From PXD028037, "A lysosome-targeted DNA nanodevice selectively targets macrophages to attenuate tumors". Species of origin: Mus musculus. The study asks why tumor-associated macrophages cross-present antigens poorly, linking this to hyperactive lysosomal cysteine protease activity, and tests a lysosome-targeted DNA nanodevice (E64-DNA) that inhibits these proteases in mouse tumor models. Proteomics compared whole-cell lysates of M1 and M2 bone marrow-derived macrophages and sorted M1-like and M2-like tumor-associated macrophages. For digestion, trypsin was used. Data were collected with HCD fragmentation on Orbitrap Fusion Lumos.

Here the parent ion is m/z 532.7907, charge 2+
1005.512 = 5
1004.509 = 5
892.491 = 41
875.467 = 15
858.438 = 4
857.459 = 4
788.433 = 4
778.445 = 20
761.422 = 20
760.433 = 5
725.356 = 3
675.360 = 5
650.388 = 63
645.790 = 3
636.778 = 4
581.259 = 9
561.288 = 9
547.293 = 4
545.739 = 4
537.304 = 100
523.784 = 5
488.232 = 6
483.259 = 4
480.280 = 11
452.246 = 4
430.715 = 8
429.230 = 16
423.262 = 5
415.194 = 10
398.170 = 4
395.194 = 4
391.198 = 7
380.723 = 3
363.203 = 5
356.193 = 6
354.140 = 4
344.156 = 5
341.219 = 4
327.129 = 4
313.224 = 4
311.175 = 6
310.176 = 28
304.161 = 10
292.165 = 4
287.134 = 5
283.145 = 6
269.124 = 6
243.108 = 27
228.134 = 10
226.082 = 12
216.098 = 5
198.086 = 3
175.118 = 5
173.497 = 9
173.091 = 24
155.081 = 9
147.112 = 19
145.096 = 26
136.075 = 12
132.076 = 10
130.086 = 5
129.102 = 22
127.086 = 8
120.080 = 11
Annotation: 129.10 (y1-18); 130.09 (y1-17); 136.08 (Y immonium); 145.10 (a2); 147.11 (y1); 155.08 (b2-18); 173.09 (b2); 198.09 (int TN-18); 216.10 (int TN); 228.13 (int IGG); 243.11 (int NQ); 269.12 (b3-18); 287.13 (b3); 292.17 (y2-18); 310.18 (y2); 341.22 (int IGGL); 344.16 (int TNQ); 356.19 (int NQI); 391.20 (int GGLY); 398.17 (b4-17); 415.19 (b4); 423.26 (y3); 480.28 (y4); 523.78 (precursor-18^2); 537.30 (y5); 650.39 (y6); 761.42 (y7-17); 778.45 (y7); 875.47 (y8-17); 892.49 (y8)
Peptide matches: {"ATNQIGGLYK": 0.99}
Precursor mass error: +0.6 ppm
Share of listed intensity explained: 72%
Organism: Mus musculus
Neutral mass: 1063.567 Da